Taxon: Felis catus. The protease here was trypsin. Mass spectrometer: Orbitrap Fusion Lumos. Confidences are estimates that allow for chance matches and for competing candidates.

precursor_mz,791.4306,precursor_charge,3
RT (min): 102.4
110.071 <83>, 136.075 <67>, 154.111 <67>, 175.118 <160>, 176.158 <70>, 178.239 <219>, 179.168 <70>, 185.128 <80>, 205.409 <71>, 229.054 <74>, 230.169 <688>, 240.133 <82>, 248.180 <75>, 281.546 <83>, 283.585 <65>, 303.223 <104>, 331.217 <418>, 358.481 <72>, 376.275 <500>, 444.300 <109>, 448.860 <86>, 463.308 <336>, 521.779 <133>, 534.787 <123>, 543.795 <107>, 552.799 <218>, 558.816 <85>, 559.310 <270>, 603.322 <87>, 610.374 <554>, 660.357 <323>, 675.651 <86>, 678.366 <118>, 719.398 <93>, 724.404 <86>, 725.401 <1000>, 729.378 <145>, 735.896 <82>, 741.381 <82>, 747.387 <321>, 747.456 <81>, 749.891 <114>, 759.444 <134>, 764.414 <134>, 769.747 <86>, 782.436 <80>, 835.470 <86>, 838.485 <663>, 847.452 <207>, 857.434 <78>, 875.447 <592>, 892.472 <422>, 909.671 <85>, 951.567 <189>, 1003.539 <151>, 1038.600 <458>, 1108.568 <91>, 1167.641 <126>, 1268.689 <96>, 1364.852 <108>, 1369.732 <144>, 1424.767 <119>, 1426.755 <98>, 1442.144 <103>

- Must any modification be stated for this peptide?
  Yes, it has a TMT 6/10/11-plex tag on K7 and a TMT 6/10/11-plex tag on K17.

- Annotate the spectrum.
  376.28 = y1+, 463.31 = y2+, 610.37 = y3+, 725.40 = y4+, 838.49 = y5+, 951.57 = y6+, 1038.60 = y7+, 1167.64 = y8+, 1268.69 = y9+, 1369.73 = y10+, 1003.54 = b7+, 552.80 = b8++, 603.32 = b9++, 543.80 = b8-H2O++, 230.17 = intact tag

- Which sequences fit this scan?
  TPMTSQK(tmt)TTESLIDFSK(tmt)
Confidence: near certain